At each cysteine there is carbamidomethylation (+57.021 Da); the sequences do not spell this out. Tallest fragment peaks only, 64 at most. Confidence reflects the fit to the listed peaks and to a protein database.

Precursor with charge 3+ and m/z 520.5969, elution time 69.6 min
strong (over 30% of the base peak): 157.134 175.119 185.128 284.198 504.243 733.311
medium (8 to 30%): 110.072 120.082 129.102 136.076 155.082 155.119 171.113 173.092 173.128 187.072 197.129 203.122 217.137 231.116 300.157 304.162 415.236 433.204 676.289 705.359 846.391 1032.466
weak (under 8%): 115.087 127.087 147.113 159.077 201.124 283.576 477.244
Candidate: AIVMIGEIGGDAEER (0.99)
Theoretical neutral mass: 1558.7661 Da
Matched intensity: 73%
Bond coverage: 11 of 14
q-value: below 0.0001
Precursor neutral mass: 1558.769 Da
Residues the ladder does not order: A1-I2, G6-E7, G10-D11
Peak identities: a2+ at 157.134; int GE-CO at 159.077; int IG at 171.113; y1+ at 175.119; b2+ at 185.128; int GE at 187.072; int VM-CO at 203.122; int VM at 231.116; b3+ at 284.198; int IGE at 300.157; y2+ at 304.162; b4+ at 415.236; y3+ at 433.204; y4+ at 504.243; y6+ at 676.289; y7+ at 733.311; y8+ at 846.391; y10+ at 1032.466

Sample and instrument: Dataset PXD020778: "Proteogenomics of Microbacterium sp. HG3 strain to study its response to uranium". The sample was prepared from Microbacterium sp. Sample details: strain: HG3. Proteins were cut into peptides with trypsin. Spectra from Q Exactive HF.